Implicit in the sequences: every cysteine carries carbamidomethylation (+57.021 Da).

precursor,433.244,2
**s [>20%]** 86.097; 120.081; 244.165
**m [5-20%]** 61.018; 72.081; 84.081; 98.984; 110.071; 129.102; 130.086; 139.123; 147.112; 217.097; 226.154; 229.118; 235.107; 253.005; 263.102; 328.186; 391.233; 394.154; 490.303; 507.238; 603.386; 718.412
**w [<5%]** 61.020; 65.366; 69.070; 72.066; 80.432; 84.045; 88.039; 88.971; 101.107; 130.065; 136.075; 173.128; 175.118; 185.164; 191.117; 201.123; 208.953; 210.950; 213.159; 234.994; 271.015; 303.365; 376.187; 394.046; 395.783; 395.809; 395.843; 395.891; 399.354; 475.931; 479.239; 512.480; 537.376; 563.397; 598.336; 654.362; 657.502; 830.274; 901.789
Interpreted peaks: imm V 72.081; imm K-NH3 84.081; imm L/I 86.097; imm D 88.039; imm K 101.107; imm F 120.081; y_1-H2O 129.102; y_1-NH3 130.086; y_1 147.112; internal IV-CO 185.164; internal DI-CO 201.123; internal IV 213.159; y_2-H2O 226.154; internal DI 229.118; a_2 235.107; y_2 244.165; b_2 263.102; internal DIV 328.186; b_3 376.187; y_3 391.233; y_4 490.303; y_5 603.386; y_6 718.412
Leading candidate: FDIVFPK (confidence 99%)
Chemical formula: C44H64N8O10
Backbone bonds with an ion: 6 of 6
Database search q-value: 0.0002
Protein match: Putative hsp40, subfamily A, members 1,2,4 (G4V805)
Location: 324-330
Taxon: Schistosoma mansoni
Measured neutral mass: 864.473 Da
Residues the ladder does not order: none

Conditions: The sample was obtained from Schistosoma mansoni. Sample conditions: material: esophageal fragment of adult worm; time: adult, 45 days after mouse infection. Peptides were produced with trypsin as the protease. Acquisition instrument: Q Exactive HF.